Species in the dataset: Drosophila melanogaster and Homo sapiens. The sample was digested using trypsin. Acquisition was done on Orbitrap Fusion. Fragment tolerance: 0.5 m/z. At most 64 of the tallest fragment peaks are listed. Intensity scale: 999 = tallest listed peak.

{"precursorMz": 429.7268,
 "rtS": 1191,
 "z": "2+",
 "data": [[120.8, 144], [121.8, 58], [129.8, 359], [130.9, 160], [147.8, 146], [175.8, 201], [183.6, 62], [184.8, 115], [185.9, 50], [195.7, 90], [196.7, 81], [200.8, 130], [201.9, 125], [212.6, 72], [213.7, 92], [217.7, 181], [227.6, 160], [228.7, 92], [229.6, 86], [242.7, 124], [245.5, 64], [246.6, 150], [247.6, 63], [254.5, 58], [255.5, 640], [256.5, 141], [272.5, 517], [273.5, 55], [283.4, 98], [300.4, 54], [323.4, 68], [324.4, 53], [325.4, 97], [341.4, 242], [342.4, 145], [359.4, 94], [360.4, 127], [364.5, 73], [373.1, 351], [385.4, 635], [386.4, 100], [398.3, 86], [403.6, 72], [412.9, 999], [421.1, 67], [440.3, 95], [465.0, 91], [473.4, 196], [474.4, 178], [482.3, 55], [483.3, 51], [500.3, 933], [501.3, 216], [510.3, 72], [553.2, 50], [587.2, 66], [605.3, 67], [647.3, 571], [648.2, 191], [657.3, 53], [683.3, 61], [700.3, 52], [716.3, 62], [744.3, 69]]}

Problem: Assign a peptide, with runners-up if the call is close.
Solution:
- NPFDIPR (0.98)

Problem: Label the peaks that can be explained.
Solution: 272.5 = y2 | 385.4 = y3 | 500.3 = y4 | 647.3 = y5 | 373.1 = y6 2+ | 359.4 = b3 | 587.2 = b5 | 482.3 = y4-H2O | 341.4 = b3-H2O | 386.4 = y3 13C | 501.3 = y4 13C | 648.2 = y5 13C

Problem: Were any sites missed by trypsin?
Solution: It has none.

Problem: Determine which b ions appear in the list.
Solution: b3 and b5.

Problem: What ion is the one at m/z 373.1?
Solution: The ion y6 2+ gives the peak at m/z 373.1; it corresponds to the last 6 residues (PFDIPR), charge 2+.

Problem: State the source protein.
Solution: Integrator complex subunit 6 (IntS6, Q9W485, Drosophila melanogaster), residues 566 to 572.